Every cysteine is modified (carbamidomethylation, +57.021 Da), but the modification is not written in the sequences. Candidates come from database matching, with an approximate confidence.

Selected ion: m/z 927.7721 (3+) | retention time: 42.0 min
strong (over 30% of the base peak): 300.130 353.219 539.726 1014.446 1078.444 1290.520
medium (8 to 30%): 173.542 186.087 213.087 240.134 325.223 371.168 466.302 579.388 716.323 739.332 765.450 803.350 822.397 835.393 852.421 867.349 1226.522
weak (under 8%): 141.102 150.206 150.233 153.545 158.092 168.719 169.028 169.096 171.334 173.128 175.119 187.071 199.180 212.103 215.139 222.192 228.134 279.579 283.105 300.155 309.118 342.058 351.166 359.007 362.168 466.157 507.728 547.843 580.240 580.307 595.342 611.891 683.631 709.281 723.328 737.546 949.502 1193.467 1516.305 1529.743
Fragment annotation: a2 at 158.092; y1 at 175.119; b2 at 186.087; internal-PAA at 240.134; b3-NH3 at 283.105; b3 at 300.130; internal-IGE at 300.155; internal-PAAL at 353.219; b4 at 371.168; internal-PAALI at 466.302; y9-CH4SO++ at 507.728; y9++ at 539.726; internal-PAALII at 579.388; y4 at 580.240; y5 at 709.281; y6-CH4SO at 716.323; b8 at 739.332; y7-CH4SO at 803.350; b9-NH3 at 835.393; b9 at 852.421; y7 at 867.349; y9-CH4SO at 1014.446; y9 at 1078.444; y10 at 1193.467; y11-CH4SO at 1226.522; y11 at 1290.520
Candidate: ANNAEPAALIIGELNPDPNSAEEM(ox)ER
ID confidence: 0.90
Other contenders: none
Modified residues: oxidation on M24 | Chemical formula: C115H185N33O45S | Share of listed intensity explained: 69% | Backbone bonds with an ion: 12 of 25 | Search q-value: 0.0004 | Residues the ladder does not order: A1-N2, E5-A8, I10-N15, P18-N19, S20-A21, E23-E25

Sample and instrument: Digestion of the proteins employed trypsin. Acquisition instrument: Orbitrap Fusion.